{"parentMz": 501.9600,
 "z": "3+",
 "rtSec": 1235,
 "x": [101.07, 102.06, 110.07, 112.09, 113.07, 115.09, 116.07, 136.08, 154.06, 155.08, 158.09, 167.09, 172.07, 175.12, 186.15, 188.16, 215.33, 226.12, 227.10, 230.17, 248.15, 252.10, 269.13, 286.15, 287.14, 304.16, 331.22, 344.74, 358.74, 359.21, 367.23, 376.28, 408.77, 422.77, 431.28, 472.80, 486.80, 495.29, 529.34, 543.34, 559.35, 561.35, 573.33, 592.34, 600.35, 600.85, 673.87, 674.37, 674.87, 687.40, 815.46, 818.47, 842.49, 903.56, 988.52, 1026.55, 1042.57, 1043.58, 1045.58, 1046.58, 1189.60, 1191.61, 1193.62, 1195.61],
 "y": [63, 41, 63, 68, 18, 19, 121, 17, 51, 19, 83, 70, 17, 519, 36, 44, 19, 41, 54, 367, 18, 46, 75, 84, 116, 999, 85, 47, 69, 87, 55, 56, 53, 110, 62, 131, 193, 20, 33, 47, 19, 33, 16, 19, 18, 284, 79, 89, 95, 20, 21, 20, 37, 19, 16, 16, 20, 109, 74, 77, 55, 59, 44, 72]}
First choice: [TMT6plex]-EK[TMT6plex]QQLDER
Conf.: high, 99%
Mods: a TMT 6/10/11-plex tag on the N-terminus and a TMT 6/10/11-plex tag on K2
Monoisotopic mass: 1502.8459 Da
Explained intensity: 60%
Backbone bonds with an ion: 7 of 7
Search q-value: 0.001
Source protein: Myosin-2 (Myh2, G3UW82)
Residues: 1079-1086
Organism: Mus musculus
Stretches of unproven order: none
Matched peaks:
101.07 immonium Q
102.06 immonium E
112.09 immonium R-NH3
158.09 y1-NH3
175.12 y1
230.17 whole tag
286.15 y2-H2O
287.14 y2-NH3
304.16 y2
331.22 a1
358.74 b2^2+
359.21 b1
422.77 b3^2+
486.80 b4^2+
543.34 b5^2+
573.33 y7^2+
592.34 b6-NH3^2+
600.85 b6^2+

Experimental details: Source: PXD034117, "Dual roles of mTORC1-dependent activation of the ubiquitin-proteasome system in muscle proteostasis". The sample derives from Mus musculus. Sample conditions: material: skeletal muscle. Protease used: trypsin. Acquired on Q Exactive HF.